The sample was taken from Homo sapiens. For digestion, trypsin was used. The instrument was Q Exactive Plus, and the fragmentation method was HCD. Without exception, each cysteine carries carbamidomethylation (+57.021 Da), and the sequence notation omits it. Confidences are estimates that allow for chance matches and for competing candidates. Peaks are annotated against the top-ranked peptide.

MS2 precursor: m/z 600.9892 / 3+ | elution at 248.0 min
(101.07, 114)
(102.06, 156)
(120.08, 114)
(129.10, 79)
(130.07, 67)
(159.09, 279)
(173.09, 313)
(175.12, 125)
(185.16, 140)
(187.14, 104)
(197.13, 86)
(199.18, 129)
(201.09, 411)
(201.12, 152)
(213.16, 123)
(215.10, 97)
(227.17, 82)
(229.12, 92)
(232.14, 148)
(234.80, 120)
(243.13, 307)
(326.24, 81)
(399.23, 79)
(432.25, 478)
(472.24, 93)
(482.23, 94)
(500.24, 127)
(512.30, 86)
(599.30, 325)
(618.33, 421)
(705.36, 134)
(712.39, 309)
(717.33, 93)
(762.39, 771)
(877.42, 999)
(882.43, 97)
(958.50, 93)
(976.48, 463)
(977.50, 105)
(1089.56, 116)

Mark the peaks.
175.12 [y1], 232.14 [y2], 432.25 [y4], 618.33 [y5], 705.36 [y6], 762.39 [y7], 877.42 [y8], 976.48 [y9], 1089.56 [y10], 201.09 [b2], 500.24 [b5], 599.30 [b6], 712.39 [b7], 482.23 [b5-H2O], 173.09 [a2], 472.24 [a5], 185.16 [int. IV-CO], 199.18 [int. LL-CO], 201.12 [int. SI], 213.16 [int. IV], 215.10 [int. VD], 227.17 [int. LL], 326.24 [int. IVL], 399.23 [int. ADIV], 102.06 [immonium E], 159.09 [immonium W]

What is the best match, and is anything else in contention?
AEADIVLLVDGSWSIGR [99%]

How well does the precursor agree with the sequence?
Calculated m/z: 600.9879; error: +2.2 ppm.